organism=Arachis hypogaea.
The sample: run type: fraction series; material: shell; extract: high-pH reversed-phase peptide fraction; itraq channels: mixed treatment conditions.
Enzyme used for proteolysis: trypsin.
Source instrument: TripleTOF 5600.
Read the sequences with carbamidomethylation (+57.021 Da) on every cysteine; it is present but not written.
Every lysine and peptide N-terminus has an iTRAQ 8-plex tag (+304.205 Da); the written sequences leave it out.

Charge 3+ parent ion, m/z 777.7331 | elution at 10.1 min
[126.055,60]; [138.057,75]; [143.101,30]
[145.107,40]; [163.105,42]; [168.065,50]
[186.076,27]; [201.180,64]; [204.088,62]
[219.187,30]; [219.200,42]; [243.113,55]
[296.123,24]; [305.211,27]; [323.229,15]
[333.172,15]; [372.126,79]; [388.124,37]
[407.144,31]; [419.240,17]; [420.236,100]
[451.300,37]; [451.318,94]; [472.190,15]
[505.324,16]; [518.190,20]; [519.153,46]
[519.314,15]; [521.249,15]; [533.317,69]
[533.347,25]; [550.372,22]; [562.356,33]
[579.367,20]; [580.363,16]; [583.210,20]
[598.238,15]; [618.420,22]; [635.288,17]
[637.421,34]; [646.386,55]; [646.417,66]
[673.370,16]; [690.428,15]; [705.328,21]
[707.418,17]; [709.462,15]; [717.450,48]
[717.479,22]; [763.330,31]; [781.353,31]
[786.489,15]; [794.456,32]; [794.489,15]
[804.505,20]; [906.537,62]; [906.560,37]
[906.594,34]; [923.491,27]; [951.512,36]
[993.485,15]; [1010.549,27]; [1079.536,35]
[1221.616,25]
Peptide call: DLLASM[+15.9949]QNQSESQQK (confidence 99%)
Mods: oxidation on M6
Elemental formula: C82[13C]14H163N27[15N]2O35S
Theoretical neutral mass: 2330.1997 Da
Mass error: -9.5 ppm
Share of listed intensity explained: 27%
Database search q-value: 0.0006
From protein: 26S proteasome non-ATPase regulatory subunit 4 homolog (Ahy_A01g003961, A0A445EUE2)
Species: Arachis hypogaea
Precursor neutral mass: 2330.177 Da
Peak labels: 420.236 (b(1)) | 451.318 (y(1)) | 533.317 (b(2)) | 646.417 (b(3)) | 717.450 (b(4)) | 951.512 (b(6)) | 562.356 (y(2)-17) | 794.456 (y(4)) | 1010.549 (y(6)) | 305.211 (intact tag) | 618.420 (a(3)) | 579.367 (y(2)) | 505.324 (a(2))